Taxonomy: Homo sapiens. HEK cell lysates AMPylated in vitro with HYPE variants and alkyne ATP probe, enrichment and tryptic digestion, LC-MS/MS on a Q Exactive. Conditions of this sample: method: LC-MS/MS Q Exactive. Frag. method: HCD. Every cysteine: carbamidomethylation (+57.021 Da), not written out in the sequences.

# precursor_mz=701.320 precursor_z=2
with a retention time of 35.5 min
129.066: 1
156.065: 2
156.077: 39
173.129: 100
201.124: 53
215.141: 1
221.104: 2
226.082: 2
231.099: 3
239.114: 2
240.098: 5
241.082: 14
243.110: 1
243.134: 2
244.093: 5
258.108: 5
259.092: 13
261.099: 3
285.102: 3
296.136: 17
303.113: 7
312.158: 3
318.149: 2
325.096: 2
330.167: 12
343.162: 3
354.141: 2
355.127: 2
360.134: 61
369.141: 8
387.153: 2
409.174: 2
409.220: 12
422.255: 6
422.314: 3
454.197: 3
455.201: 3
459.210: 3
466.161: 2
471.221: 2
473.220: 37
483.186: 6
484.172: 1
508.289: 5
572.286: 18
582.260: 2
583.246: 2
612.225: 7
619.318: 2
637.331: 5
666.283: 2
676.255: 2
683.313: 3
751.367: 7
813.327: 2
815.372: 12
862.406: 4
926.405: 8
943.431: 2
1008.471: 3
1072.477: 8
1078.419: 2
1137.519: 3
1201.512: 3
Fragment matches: 156.08 y1 +H, 303.11 y2 +M[Oxidation], 360.13 y3 +G, 473.22 y4 +I, 572.29 y5 +V, 815.37 y7 +NE, 943.43 y8 +Q, 1072.48 y9 +E, 1201.51 y10 +E, 201.12 b2 +SL, 330.17 b3 +E, 459.21 b4 +E, 239.11 y2-CH4SO, 285.10 y2-H2O, 296.14 y3-CH4SO, 409.22 y4-CH4SO, 508.29 y5-CH4SO, 637.33 y6-CH4SO, 926.41 y8-NH3, 1008.47 y9-CH4SO, 1137.52 y10-CH4SO, 312.16 b3-H2O, 813.33 b7-NH3, 173.13 a2, 215.14 int. LE-CO, 226.08 int. NE-H2O, 231.10 int. EE-CO, 240.10 int. EQ-H2O, 241.08 int. EE-H2O, 243.11 int. QN, 243.13 int. LE, 244.09 int. NE, 258.11 int. EQ, 259.09 int. EE, 318.15 int. IGM[Oxidation], 343.16 int. NEV, 369.14 int. EEQ-H2O, 387.15 int. EEQ, 471.22 int. QNEV
Top hit: SLEEQNEVIGM[Oxidation]H
Confidence in the match: 99%
Lower-ranked matches: -
Molecular formula: C57H92N16O23S
Intensity explained: 87%
Cleavages seen: 9 of 11
Source protein: Protein adenylyltransferase FICD (FICD, Q9BVA6)
Species: Homo sapiens
Residues the ladder does not order: S1-L2, N6-E7